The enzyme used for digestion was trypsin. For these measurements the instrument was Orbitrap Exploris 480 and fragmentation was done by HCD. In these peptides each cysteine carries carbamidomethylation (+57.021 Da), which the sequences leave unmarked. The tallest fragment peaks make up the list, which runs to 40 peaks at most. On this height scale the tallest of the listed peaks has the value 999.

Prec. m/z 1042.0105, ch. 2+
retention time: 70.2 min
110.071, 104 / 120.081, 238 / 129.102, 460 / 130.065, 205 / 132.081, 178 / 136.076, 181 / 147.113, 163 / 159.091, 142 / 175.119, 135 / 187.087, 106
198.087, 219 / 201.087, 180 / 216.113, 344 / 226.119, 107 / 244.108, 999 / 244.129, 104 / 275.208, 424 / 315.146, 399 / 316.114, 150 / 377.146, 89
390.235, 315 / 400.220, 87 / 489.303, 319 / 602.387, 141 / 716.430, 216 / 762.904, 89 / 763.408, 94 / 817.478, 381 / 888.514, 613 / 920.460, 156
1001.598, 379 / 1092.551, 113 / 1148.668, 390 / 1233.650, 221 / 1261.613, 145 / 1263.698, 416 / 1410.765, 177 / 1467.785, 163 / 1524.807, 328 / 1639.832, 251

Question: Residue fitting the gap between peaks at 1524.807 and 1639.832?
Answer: Difference 115.025, in line with aspartate (D) (residue mass 115.027).

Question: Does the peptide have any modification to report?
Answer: None.

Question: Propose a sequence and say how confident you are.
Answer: GWAEDGGFDFLATNIVDKK, probability 99%

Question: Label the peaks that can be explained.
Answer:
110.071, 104 ? / 120.081, 238 imm. F / 129.102, 460 y_1-H2O / 130.065, 205 ? / 132.081, 178 ? / 136.076, 181 ? / 147.113, 163 y_1 / 159.091, 142 imm. W / 175.119, 135 ? / 187.087, 106 ?
198.087, 219 ? / 201.087, 180 internal AE / 216.113, 344 a_2 / 226.119, 107 ? / 244.108, 999 b_2 / 244.129, 104 internal DK / 275.208, 424 y_2 / 315.146, 399 b_3 / 316.114, 150 internal AED / 377.146, 89 internal DGGF
390.235, 315 y_3 / 400.220, 87 internal LATN / 489.303, 319 y_4 / 602.387, 141 y_5 / 716.430, 216 y_6 / 762.904, 89 y_14(2+) / 763.408, 94 y_14(2+) iso1 / 817.478, 381 y_7 / 888.514, 613 y_8 / 920.460, 156 y_17(2+)
1001.598, 379 y_9 / 1092.551, 113 ? / 1148.668, 390 y_10 / 1233.650, 221 ? / 1261.613, 145 ? / 1263.698, 416 y_11 / 1410.765, 177 y_12 / 1467.785, 163 y_13 / 1524.807, 328 y_14 / 1639.832, 251 y_15

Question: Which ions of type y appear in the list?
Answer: y1, y2, y3, y4, y5, y6, y7, y8, y9, y10, y11, y12, y13, y14, y15 and y17.

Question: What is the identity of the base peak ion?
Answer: The ion at m/z 244.108 is b_2, corresponding to the first 2 residues (GW), charge 1+.

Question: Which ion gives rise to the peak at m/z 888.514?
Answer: The ion observed at m/z 888.514 is y_8. It represents the last 8 residues (ATNIVDKK), charge 1+.

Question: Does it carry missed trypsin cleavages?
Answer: The count is 1, after K18.